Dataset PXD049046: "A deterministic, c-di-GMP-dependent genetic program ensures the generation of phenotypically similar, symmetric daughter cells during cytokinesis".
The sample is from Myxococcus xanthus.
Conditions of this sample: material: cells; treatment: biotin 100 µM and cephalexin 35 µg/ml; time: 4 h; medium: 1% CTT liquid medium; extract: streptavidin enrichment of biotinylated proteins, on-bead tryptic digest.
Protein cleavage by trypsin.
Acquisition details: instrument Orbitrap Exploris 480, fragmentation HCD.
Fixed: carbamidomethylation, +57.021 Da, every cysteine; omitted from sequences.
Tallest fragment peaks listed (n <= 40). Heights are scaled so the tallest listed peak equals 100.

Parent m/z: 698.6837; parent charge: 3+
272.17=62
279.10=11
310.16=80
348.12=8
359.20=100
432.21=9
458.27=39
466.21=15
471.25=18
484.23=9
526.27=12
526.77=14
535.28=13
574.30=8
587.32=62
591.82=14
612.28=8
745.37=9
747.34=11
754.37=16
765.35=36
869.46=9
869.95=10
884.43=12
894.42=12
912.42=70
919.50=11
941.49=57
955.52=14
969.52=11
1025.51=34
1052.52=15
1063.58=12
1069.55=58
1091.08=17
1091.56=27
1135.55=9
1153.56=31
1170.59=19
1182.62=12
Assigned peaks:
ion	m/z
y2 +PR	272.17
y3 +S	359.20
y4 +V	458.27
y5 +E	587.32
y6 +K(bio)	941.49
y6^2+	471.25
y7 +Q	1069.55
y7^2+	535.28
y8^2+ +I	591.82
b8	765.35
b9 +F	912.42
b10 +I	1025.51
b11 +Q	1153.56
b12^2+ +K(bio)	754.37
y7-NH3	1052.52
y7-H2O^2+	526.27
y7-NH3^2+	526.77
b8-H2O	747.34
b9-H2O	894.42
b11-H2O	1135.55
b12-H2O^2+	745.37
a9	884.43
internal K(bio)E-H2O	466.21
internal K(bio)E	484.23
internal QK(bio)E	612.28
Candidate sequences:
- HPGESISGFIQK(bio)EVSPR | 0.90
Mods: biotinylation on K12
Chemical formula: C92H144N26O28S
Theoretical neutral mass: 2093.0364 Da
Backbone bonds with an ion: 8 of 16
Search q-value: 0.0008
Measured neutral mass: 2093.029 Da
Order not shown by the fragments: H1-G8, P16-R17